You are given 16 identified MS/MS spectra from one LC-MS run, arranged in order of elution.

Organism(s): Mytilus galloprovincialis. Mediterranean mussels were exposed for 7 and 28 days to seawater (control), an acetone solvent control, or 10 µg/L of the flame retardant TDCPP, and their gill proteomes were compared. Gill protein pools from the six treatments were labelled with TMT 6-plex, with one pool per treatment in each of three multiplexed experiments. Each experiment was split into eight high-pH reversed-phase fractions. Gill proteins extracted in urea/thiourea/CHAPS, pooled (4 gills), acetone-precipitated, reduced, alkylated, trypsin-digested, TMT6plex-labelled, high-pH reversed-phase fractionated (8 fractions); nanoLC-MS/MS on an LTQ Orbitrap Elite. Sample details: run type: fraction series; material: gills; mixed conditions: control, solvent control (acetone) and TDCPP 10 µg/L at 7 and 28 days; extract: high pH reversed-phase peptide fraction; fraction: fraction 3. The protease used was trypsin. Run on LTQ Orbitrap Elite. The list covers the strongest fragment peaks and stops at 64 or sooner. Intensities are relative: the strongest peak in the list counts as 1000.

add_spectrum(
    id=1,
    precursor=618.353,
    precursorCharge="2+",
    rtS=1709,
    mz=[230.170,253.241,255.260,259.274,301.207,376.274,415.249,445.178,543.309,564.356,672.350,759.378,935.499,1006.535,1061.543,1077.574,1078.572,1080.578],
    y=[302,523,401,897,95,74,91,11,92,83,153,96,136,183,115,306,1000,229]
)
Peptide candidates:
#1 [TMT6plex]-ANQESTK[TMT6plex] 0.99
Monoisotopic mass: 1234.6923 Da
Explained intensity: 23%
Bonds covered: 6 of 6
Species: Mytilus galloprovincialis
Order taken from the database: none
Fragment assignments:
- 376.27: y1
- 564.36: y3
- 935.50: y6
- 301.21: b1
- 415.25: b2
- 543.31: b3
- 672.35: b4
- 759.38: b5
- 230.17: intact tag

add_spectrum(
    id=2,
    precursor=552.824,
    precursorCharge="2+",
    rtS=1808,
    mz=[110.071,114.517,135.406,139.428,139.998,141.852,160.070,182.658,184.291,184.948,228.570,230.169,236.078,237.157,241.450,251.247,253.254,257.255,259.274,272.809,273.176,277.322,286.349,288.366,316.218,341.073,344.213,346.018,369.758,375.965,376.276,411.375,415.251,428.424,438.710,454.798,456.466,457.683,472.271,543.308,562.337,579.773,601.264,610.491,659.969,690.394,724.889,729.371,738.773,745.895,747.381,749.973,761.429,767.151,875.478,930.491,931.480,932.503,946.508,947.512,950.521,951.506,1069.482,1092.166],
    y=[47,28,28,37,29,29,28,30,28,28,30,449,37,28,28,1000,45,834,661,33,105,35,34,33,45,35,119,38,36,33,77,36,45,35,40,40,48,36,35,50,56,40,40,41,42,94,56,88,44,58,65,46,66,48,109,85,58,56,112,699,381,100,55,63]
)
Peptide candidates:
#1 [TMT6plex]-NAGAGEK[TMT6plex] 0.90
Monoisotopic mass: 1103.6341 Da
Explained intensity: 16%
Bonds covered: 5 of 6
Species: Mytilus galloprovincialis
Order taken from the database: G5-E6
Fragment assignments:
- 376.28: y1
- 562.34: y3
- 690.39: y5
- 761.43: y6
- 344.21: b1
- 415.25: b2
- 472.27: b3
- 543.31: b4
- 729.37: b6
- 316.22: a1
- 230.17: intact tag

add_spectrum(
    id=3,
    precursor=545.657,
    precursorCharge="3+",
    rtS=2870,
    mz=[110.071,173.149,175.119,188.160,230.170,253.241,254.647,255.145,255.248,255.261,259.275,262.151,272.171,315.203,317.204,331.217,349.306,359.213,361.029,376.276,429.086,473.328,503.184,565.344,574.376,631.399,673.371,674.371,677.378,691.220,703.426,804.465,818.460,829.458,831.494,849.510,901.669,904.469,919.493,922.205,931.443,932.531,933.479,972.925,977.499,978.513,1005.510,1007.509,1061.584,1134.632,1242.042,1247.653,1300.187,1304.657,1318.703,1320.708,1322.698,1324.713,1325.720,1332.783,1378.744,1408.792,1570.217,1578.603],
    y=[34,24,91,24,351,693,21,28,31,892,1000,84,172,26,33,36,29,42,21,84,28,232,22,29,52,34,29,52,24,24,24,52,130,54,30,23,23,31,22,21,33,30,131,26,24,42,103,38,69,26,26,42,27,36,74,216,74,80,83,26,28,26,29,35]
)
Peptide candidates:
#1 [TMT6plex]-EK[TMT6plex]DTETPK[TMT6plex] 0.90
Monoisotopic mass: 1633.9495 Da
Explained intensity: 17%
Bonds covered: 7 of 7
Species: Mytilus galloprovincialis
Order taken from the database: none
Fragment assignments:
- 376.28: y1
- 473.33: y2
- 574.38: y3
- 703.43: y4
- 804.47: y5
- 919.49: y6
- 359.21: b1
- 831.49: b3
- 1061.58: b5
- 331.22: a1
- 230.17: intact tag

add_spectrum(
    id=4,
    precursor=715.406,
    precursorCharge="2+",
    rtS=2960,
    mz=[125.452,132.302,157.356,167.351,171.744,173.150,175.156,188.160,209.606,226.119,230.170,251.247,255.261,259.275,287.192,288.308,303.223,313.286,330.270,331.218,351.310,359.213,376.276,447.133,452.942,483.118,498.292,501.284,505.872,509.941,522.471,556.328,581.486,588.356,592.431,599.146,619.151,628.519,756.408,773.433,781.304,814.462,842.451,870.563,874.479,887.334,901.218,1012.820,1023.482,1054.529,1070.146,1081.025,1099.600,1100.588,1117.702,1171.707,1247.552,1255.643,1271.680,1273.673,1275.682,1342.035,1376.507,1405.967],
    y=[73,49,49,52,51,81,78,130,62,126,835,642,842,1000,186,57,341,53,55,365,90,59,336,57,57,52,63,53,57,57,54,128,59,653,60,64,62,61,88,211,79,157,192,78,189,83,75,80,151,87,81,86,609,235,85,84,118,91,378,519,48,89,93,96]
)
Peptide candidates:
#1 [TMT6plex]-TPQTGQPDK[TMT6plex] 0.95
Monoisotopic mass: 1428.7978 Da
Explained intensity: 37%
Bonds covered: 5 of 8
Species: Mytilus galloprovincialis
Order taken from the database: P2-Q3, G5-Q6, P7-D8
Fragment assignments:
- 376.28: y1
- 588.36: y3
- 773.43: y5
- 874.48: y6
- 1099.60: y8
- 331.22: b1
- 556.33: b3
- 842.45: b6
- 1054.53: b8
- 756.41: y5-NH3
- 303.22: a1
- 814.46: a6
- 230.17: intact tag

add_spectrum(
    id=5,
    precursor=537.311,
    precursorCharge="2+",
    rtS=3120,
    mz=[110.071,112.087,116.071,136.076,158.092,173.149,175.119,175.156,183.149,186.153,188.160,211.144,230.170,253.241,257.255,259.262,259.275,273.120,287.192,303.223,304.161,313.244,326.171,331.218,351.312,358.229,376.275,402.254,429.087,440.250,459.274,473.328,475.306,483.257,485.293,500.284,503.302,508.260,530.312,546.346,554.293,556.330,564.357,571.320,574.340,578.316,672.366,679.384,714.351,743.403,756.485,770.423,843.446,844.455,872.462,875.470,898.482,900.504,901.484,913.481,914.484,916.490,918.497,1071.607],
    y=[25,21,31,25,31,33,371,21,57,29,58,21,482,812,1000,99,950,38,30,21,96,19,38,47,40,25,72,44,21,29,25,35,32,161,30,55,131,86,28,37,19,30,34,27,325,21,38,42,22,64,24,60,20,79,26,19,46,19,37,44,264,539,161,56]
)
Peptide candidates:
#1 [TMT6plex]-TATAPLDR 0.99
Monoisotopic mass: 1072.6080 Da
Explained intensity: 28%
Bonds covered: 5 of 7
Species: Mytilus galloprovincialis
Order taken from the database: P5-D7
Fragment assignments:
- 175.12: y1
- 500.28: y4
- 571.32: y5
- 672.37: y6
- 743.40: y7
- 331.22: b1
- 402.25: b2
- 503.30: b3
- 574.34: b4
- 158.09: y1-NH3
- 273.12: y2-NH3
- 483.26: y4-NH3
- 554.29: y5-NH3
- 485.29: b3-H2O
- 556.33: b4-H2O
- 303.22: a1
- 475.31: a3
- 546.35: a4
- 326.17: internal PLD
- 112.09: Imm-R-NH3
- 230.17: intact tag

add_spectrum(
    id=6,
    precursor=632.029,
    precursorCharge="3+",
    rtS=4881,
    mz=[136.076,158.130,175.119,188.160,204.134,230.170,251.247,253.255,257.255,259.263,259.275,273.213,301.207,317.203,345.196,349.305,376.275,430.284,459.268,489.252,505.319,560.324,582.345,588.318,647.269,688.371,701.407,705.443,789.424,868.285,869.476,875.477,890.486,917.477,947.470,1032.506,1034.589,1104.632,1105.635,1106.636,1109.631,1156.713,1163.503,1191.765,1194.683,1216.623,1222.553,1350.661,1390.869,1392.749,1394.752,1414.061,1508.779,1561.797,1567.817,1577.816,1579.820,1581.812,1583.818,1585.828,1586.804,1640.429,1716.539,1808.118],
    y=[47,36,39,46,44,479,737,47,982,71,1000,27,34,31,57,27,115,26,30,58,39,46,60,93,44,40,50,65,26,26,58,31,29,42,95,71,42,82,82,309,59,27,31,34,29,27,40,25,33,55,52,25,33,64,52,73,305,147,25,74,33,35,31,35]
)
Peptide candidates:
#1 [TMT6plex]-DGSVLSEDK[TMT6plex]EK[TMT6plex] 0.90
Monoisotopic mass: 1893.0664 Da
Explained intensity: 21%
Bonds covered: 9 of 10
Species: Mytilus galloprovincialis
Order taken from the database: G2-S3
Fragment assignments:
- 376.28: y1
- 505.32: y2
- 1106.64: y5
- 345.20: b1
- 489.25: b3
- 588.32: b4
- 701.41: b5
- 917.48: b7
- 1032.51: b8
- 317.20: a1
- 560.32: a4
- 230.17: intact tag

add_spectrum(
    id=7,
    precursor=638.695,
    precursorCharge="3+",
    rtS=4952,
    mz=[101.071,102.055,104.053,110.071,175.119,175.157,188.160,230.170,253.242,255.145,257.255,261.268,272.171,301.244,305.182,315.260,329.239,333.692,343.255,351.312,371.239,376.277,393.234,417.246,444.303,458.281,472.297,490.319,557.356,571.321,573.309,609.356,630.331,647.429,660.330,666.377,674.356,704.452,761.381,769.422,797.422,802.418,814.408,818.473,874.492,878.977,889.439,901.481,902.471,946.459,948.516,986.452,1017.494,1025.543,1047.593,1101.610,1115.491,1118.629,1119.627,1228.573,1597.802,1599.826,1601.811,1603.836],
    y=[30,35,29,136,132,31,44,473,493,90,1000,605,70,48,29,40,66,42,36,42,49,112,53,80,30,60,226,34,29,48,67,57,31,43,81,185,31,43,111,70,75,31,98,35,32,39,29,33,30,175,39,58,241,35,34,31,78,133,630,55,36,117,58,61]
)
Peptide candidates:
#1 [TMT6plex]-VK[TMT6plex]IEGDNEAEVPR 0.90
Monoisotopic mass: 1913.0624 Da
Explained intensity: 18%
Bonds covered: 9 of 12
Species: Mytilus galloprovincialis
Order taken from the database: G5-D6, N7-E8, A9-E10
Fragment assignments:
- 175.12: y1
- 272.17: y2
- 371.24: y3
- 571.32: y5
- 814.41: y7
- 986.45: y9
- 1115.49: y10
- 1228.57: y11
- 329.24: b1
- 255.15: y2-NH3
- 301.24: a1
- 102.06: Imm-E
- 230.17: intact tag

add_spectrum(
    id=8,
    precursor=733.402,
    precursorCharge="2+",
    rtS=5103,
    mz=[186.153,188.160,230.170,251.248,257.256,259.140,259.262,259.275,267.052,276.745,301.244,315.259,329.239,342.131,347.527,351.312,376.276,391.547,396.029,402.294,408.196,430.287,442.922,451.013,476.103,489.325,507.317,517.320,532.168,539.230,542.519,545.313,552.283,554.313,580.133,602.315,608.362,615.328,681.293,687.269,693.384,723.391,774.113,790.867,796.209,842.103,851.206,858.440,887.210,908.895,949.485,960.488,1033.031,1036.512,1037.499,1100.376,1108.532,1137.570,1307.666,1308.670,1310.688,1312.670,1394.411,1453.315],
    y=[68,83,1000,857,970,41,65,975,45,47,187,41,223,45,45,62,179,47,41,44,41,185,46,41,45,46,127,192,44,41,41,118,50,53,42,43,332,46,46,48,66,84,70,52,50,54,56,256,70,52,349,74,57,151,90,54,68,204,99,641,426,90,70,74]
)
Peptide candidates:
#1 [TMT6plex]-VTSPEDTMK[TMT6plex] 0.99
Monoisotopic mass: 1464.7900 Da
Explained intensity: 36%
Bonds covered: 7 of 8
Species: Mytilus galloprovincialis
Order taken from the database: P4-E5
Fragment assignments:
- 376.28: y1
- 507.32: y2
- 608.36: y3
- 723.39: y4
- 949.49: y6
- 1036.51: y7
- 1137.57: y8
- 329.24: b1
- 430.29: b2
- 517.32: b3
- 858.44: b6
- 301.24: a1
- 402.29: a2
- 489.33: a3
- 342.13: internal PED
- 230.17: intact tag

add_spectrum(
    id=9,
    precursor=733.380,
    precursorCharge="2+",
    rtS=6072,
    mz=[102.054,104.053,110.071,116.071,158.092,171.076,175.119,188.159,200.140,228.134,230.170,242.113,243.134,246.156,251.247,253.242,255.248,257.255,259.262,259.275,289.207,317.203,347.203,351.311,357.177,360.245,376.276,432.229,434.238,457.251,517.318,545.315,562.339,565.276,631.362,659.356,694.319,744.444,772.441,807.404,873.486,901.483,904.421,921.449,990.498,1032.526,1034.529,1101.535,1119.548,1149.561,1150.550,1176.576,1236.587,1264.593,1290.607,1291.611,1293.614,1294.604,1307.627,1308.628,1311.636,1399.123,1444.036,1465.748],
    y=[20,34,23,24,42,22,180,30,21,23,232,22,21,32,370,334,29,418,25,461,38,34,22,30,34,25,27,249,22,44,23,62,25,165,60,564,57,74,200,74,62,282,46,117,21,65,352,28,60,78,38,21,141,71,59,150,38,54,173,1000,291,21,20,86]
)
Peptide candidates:
#1 [TMT6plex]-SDLNIEMSTAR 0.99
Monoisotopic mass: 1464.7445 Da
Explained intensity: 45%
Bonds covered: 10 of 10
Species: Mytilus galloprovincialis
Order taken from the database: none
Fragment assignments:
- 175.12: y1
- 246.16: y2
- 347.20: y3
- 434.24: y4
- 565.28: y5
- 694.32: y6
- 807.40: y7
- 921.45: y8
- 1034.53: y9
- 1149.56: y10
- 317.20: b1
- 432.23: b2
- 545.32: b3
- 659.36: b4
- 772.44: b5
- 901.48: b6
- 1032.53: b7
- 1119.55: b8
- 158.09: y1-NH3
- 904.42: y8-NH3
- 1101.54: b8-H2O
- 289.21: a1
- 517.32: a3
- 631.36: a4
- 744.44: a5
- 873.49: a6
- 1465.75: precursor
- 357.18: internal NIE
- 102.05: Imm-E
- 104.05: Imm-M
- 230.17: intact tag

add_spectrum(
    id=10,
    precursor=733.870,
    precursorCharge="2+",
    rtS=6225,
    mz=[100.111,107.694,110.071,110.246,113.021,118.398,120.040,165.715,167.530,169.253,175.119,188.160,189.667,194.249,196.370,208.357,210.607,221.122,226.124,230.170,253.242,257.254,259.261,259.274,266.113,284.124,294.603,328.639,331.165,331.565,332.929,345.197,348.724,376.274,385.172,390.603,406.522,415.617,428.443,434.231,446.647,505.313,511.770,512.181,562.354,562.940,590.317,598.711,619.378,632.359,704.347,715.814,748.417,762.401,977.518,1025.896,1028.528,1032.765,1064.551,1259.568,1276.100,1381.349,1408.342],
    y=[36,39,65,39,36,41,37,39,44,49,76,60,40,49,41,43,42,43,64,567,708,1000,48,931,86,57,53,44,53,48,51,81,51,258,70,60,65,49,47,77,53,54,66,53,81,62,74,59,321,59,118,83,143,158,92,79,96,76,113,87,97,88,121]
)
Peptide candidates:
#1 [Acetyl]-ASTTSGTAEGWK[TMT6plex] 0.99
Monoisotopic mass: 1465.7252 Da
Explained intensity: 23%
Bonds covered: 6 of 11
Species: Mytilus galloprovincialis
Order taken from the database: A1-T4, G6-A8
Fragment assignments:
- 376.27: y1
- 562.35: y2
- 619.38: y3
- 748.42: y4
- 977.52: y7
- 1064.55: y8
- 284.12: b3-H2O
- 385.17: b4-H2O
- 230.17: intact tag

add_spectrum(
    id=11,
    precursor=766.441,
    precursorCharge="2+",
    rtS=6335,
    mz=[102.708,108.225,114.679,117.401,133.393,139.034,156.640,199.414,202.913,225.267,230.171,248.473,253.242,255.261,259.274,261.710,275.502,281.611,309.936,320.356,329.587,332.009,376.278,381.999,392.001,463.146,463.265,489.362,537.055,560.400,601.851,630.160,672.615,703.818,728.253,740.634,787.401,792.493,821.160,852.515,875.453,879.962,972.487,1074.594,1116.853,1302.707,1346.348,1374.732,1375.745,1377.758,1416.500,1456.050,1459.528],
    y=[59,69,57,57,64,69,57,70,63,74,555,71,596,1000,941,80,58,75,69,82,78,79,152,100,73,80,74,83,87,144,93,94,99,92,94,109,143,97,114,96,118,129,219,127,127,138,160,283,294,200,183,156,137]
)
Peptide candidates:
#1 [TMT6plex]-LDEAEGQALK[TMT6plex] 0.90
Monoisotopic mass: 1530.8659 Da
Explained intensity: 17%
Bonds covered: 5 of 9
Species: Mytilus galloprovincialis
Order taken from the database: L1-D2, E3-E5, G6-Q7
Fragment assignments:
- 376.28: y1
- 489.36: y2
- 560.40: y3
- 1074.59: y8
- 787.40: b5
- 972.49: b7
- 230.17: intact tag

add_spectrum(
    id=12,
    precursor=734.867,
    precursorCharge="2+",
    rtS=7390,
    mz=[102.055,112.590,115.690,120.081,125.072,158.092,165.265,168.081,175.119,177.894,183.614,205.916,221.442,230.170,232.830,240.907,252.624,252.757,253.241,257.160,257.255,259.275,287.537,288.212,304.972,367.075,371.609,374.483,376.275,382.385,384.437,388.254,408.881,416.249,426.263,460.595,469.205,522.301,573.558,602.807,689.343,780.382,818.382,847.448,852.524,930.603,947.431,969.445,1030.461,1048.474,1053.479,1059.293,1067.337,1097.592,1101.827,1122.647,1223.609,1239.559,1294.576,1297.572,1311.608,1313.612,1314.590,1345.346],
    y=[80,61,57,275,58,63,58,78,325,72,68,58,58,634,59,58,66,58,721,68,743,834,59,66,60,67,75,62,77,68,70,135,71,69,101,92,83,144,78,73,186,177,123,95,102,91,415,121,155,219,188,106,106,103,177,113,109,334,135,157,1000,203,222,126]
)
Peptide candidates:
#1 [TMT6plex]-WGTDEETFVR 0.99
Monoisotopic mass: 1467.7197 Da
Explained intensity: 30%
Bonds covered: 6 of 9
Species: Mytilus galloprovincialis
Order taken from the database: G2-D4, F8-V9
Fragment assignments:
- 175.12: y1
- 522.30: y4
- 780.38: y6
- 1053.48: y9
- 416.25: b1
- 689.34: b4
- 818.38: b5
- 947.43: b6
- 1048.47: b7
- 158.09: y1-NH3
- 257.16: y2-NH3
- 1030.46: b7-H2O
- 388.25: a1
- 102.06: Imm-E
- 120.08: Imm-F
- 230.17: intact tag

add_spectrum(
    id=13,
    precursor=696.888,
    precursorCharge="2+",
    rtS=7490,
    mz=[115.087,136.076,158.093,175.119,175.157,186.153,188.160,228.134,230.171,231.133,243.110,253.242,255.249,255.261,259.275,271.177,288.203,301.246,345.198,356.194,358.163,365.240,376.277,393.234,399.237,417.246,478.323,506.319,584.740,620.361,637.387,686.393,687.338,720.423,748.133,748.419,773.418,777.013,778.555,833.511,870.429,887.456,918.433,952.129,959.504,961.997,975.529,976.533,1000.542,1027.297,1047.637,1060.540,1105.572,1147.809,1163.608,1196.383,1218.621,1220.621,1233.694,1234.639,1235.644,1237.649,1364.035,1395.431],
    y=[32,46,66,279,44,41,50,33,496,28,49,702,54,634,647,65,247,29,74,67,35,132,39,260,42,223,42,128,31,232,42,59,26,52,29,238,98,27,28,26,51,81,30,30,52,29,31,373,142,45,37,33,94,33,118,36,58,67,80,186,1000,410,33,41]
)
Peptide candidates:
#1 [TMT6plex]-YINQLDELR 0.99
Monoisotopic mass: 1391.7612 Da
Explained intensity: 41%
Bonds covered: 7 of 8
Species: Mytilus galloprovincialis
Order taken from the database: L5-D6
Fragment assignments:
- 175.12: y1
- 288.20: y2
- 417.25: y3
- 773.42: y6
- 887.46: y7
- 1000.54: y8
- 393.23: b1
- 506.32: b2
- 620.36: b3
- 748.42: b4
- 976.53: b6
- 1105.57: b7
- 158.09: y1-NH3
- 271.18: y2-NH3
- 399.24: y3-H2O
- 870.43: y7-NH3
- 959.50: b6-NH3
- 365.24: a1
- 478.32: a2
- 720.42: a4
- 356.19: internal INQ
- 358.16: internal LDE
- 136.08: Imm-Y
- 230.17: intact tag

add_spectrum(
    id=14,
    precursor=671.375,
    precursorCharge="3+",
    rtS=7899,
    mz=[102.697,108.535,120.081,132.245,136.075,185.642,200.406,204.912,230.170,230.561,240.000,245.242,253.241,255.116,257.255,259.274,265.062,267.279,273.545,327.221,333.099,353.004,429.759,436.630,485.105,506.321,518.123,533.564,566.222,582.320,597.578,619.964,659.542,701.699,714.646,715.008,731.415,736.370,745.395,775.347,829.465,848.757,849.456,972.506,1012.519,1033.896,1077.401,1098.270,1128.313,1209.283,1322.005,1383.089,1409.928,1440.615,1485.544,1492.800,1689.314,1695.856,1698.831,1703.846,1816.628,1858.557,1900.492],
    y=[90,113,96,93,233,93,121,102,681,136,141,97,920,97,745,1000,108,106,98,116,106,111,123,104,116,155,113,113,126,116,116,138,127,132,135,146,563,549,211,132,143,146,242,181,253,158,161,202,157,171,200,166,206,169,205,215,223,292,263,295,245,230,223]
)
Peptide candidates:
#1 [TMT6plex]-YIDDIYLRPEEK[TMT6plex] 0.90
Monoisotopic mass: 2011.1032 Da
Explained intensity: 22%
Bonds covered: 5 of 11
Species: Mytilus galloprovincialis
Order taken from the database: Y1-I2, L7-R8, P9-K12
Fragment assignments:
- 731.42: y4
- 506.32: b2
- 736.37: b4
- 849.46: b5
- 1012.52: b6
- 745.40: b10-H2O++
- 136.08: Imm-Y
- 230.17: intact tag

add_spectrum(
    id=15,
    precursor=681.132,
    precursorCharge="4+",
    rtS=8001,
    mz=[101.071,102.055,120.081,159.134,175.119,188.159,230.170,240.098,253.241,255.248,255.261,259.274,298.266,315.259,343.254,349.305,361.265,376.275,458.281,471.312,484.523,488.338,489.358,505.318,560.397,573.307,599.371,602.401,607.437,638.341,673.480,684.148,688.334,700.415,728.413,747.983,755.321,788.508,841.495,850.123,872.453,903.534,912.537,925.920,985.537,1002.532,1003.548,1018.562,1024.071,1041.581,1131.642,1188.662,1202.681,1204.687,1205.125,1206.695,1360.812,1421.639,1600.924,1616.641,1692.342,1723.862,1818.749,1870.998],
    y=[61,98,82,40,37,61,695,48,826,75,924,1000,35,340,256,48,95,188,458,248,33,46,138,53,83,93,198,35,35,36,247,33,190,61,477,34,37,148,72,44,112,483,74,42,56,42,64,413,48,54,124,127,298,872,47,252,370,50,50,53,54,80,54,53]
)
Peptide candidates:
#1 [TMT6plex]-IQQEIAEFEEQRK[TMT6plex]EEK[TMT6plex] 0.99
Monoisotopic mass: 2720.4953 Da
Explained intensity: 26%
Bonds covered: 9 of 15
Species: Mytilus galloprovincialis
Order taken from the database: F8-E14
Fragment assignments:
- 376.28: y1
- 505.32: y2
- 343.25: b1
- 471.31: b2
- 599.37: b3
- 728.41: b4
- 841.50: b5
- 912.54: b6
- 1041.58: b7
- 315.26: a1
- 700.42: a4
- 101.07: Imm-Q
- 102.06: Imm-E
- 120.08: Imm-F
- 230.17: intact tag

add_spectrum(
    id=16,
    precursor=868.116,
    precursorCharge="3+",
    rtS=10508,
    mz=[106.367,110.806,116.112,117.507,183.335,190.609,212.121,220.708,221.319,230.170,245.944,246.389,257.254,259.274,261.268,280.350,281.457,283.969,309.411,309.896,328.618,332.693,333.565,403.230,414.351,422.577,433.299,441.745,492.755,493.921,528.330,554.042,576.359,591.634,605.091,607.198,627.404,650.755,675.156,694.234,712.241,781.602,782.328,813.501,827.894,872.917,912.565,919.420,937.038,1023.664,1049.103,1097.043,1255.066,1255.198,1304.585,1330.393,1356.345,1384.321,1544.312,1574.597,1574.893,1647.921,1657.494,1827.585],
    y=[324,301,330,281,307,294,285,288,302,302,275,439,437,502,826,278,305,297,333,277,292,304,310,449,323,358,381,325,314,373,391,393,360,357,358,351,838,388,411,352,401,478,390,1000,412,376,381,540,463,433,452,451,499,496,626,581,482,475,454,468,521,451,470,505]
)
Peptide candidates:
#1 [TMT6plex]-VQAVVSVASDLQQETYHDIDR 0.90
Monoisotopic mass: 2601.3237 Da
Explained intensity: 17%
Bonds covered: 7 of 20
Order taken from the database: V1-A3, V5-S6, A8-L11, Q12-E14, T15-D18, I19-R21
Fragment assignments:
- 403.23: y3
- 919.42: y7
- 1304.59: y10
- 528.33: b3
- 627.40: b4
- 813.50: b6
- 912.57: b7
- 230.17: intact tag